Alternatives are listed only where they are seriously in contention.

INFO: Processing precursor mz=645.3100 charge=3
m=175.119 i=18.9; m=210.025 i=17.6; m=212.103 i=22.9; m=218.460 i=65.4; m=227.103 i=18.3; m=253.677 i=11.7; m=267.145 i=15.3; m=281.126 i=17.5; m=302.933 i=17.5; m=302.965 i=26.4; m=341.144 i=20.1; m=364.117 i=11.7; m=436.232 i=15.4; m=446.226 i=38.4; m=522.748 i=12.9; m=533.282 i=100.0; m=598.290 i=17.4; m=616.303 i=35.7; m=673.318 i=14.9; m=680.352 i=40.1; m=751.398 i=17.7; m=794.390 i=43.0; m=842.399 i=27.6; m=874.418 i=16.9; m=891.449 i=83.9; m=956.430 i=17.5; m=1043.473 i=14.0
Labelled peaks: 175.12 -> y1+ +R; 436.23 -> y3+ +NF; 533.28 -> y4+ +P; 267.15 -> y4++; 680.35 -> y5+ +F; 794.39 -> y6+ +N; 891.45 -> y7+ +P; 446.23 -> y7++; 616.30 -> b6+; 842.40 -> b8+ +PE; 956.43 -> b9+ +N; 1043.47 -> b10+ +S; 874.42 -> y7-NH3+; 598.29 -> b6-H2O+; 212.10 -> int PN; 227.10 -> int PE; 341.14 -> int PEN
Peptide candidates: {"KSANNTPENSPNFPNFR": 0.99}
Modifications: none | Theoretical neutral mass: 1932.9078 Da | Error: +0.2 ppm | Share of listed intensity explained: 72% | Backbone bonds with an ion: 9 of 16 | Observed mass: 1932.908 Da | Residues whose order the peaks leave open: K1-T6, P7-E8, N15-F16

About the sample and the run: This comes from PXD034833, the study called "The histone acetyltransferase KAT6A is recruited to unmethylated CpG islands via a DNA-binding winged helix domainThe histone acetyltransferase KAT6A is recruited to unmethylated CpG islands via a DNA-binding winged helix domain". The specimen is from Homo sapiens. Recorded for this sample: strain: HEK293; material: cells; extract: FLAG immunoprecipitation. Proteins were digested with trypsin. Spectra from Q Exactive HF, fragmentation method HCD.